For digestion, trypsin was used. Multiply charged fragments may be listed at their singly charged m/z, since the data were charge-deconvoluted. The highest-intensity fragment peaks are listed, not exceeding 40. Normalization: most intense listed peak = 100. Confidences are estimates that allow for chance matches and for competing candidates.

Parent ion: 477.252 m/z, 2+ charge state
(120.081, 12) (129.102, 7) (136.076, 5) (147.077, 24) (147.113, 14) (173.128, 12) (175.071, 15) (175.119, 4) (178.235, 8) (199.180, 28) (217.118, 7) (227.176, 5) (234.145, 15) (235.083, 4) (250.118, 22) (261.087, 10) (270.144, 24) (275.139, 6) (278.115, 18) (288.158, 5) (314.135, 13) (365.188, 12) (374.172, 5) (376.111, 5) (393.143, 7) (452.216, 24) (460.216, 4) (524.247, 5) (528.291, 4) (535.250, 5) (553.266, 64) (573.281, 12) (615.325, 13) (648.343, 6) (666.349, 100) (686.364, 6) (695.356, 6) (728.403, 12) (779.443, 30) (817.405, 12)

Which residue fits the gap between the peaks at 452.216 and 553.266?
Gap: 101.050 | Match: threonine (T) | Residue mass: 101.048

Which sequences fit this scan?
* SSILTSMSK, 0.99

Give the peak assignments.
y_1 (147.113); y_2 (234.145); y_3 (365.188); y_4 (452.216); y_5 (553.266); y_6 (666.349); b_2 (175.071); b_3 (288.158); y_1-H2O (129.102); y_2-NH3 (217.118); y_5-H2O (535.250); y_6-H2O (648.343); b_3-H2O (270.144); a_2 (147.077); internal-IL-CO (199.180); internal-IL (227.176)